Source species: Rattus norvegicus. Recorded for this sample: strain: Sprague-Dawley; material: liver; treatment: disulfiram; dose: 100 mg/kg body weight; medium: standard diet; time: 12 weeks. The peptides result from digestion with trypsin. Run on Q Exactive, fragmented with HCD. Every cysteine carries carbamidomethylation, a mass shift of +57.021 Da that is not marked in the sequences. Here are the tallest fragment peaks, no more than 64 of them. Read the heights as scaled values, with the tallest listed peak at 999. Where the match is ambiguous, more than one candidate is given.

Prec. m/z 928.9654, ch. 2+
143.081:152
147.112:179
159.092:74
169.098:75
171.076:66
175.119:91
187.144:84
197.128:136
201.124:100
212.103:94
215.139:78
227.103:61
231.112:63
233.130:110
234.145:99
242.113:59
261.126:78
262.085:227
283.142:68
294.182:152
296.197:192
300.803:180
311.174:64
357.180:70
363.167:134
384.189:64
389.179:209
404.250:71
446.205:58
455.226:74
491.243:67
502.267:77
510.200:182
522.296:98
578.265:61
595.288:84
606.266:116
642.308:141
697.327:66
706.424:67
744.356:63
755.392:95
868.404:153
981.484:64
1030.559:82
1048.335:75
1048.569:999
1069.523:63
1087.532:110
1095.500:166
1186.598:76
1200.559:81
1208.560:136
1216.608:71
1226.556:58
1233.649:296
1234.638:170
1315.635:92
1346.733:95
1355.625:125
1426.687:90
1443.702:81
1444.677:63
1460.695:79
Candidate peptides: {"PYQLFIGGEFVDAEGSK": "90%"}
Elemental formula: C86H125N19O27
Calculated monoisotopic mass: 1855.8992 Da
Error: +9.2 ppm
Matched intensity: 24%
Source protein: Cytosolic 10-formyltetrahydrofolate dehydrogenase (Aldh1l1, P28037)
Taxon: Rattus norvegicus
Neutral mass: 1855.916 Da
Specificity: one end was not made by the enzyme
Marked peaks:
* 147.112 = y1
* 233.130 = a2
* 234.145 = y2
* 261.126 = b2
* 389.179 = b3
* 491.243 = y5
* 502.267 = b4
* 606.266 = y6
* 1095.500 = y11
* 1208.560 = y12
* 1233.649 = b11-H2O
* 1234.638 = b11-NH3
* 1355.625 = y13